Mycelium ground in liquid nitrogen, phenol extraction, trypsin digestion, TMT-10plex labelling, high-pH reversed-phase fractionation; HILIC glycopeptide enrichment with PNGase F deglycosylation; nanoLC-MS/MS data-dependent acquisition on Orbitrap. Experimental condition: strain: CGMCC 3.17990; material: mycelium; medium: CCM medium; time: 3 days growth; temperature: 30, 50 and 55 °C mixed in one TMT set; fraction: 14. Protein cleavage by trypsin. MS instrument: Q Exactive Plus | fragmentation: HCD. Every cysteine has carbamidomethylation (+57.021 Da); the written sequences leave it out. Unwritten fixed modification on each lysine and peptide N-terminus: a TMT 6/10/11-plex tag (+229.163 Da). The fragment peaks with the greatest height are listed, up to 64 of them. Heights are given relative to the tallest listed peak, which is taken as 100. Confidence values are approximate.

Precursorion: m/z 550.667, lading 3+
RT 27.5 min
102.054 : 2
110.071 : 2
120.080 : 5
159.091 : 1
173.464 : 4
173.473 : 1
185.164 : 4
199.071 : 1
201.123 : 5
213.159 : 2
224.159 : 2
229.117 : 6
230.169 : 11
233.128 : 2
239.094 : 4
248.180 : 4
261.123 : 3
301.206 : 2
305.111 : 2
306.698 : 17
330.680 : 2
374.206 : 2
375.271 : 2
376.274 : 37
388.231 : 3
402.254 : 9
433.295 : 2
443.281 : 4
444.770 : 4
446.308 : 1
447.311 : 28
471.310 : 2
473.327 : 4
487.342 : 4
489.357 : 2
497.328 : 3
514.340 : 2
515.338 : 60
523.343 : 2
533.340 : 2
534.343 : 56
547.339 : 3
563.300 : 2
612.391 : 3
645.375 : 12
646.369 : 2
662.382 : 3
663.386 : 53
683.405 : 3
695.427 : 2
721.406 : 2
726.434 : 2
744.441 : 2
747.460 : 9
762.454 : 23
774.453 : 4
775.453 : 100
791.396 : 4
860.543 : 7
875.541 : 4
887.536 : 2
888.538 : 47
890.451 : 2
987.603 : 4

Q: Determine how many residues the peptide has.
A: 11 amino acid residues.

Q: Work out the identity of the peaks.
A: 376.27 = y1 +K | 447.31 = y2 +A | 224.16 = y2²⁺ | 534.34 = y3 +S | 663.39 = y4 +E | 762.45 = y5 +V | 875.54 = y6 +L | 301.21 = b1 +A | 402.25 = b2 +T | 515.34 = b3 +I | 612.39 = b4 +P | 775.45 = b5 +Y | 888.54 = b6 +L | 987.60 = b7 +V | 645.38 = y4-H2O | 744.44 = y5-H2O | 497.33 = b3-H2O | 487.34 = a3 | 747.46 = a5 | 860.54 = a6 | 185.16 = int. LV-CO | 201.12 = int. VE-CO | 213.16 = int. LV | 229.12 = int. VE | 233.13 = int. PY-CO | 261.12 = int. PY | 374.21 = int. IPY | 102.05 = imm E | 230.17 = intact tag

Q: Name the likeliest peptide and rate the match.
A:
#1 ATIPYLVESAK (99%)

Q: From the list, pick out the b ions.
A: b1, b2, b3, b4, b5, b6 and b7.

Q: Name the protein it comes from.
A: 2,4-dienoyl-CoA reductase [(3E)-enoyl-CoA-producing] (CTHT_0030520, G0S3T0, Chaetomium thermophilum), residues 142 to 152.

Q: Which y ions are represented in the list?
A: y1, y2, y3, y4, y5 and y6.

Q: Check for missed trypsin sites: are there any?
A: None were missed.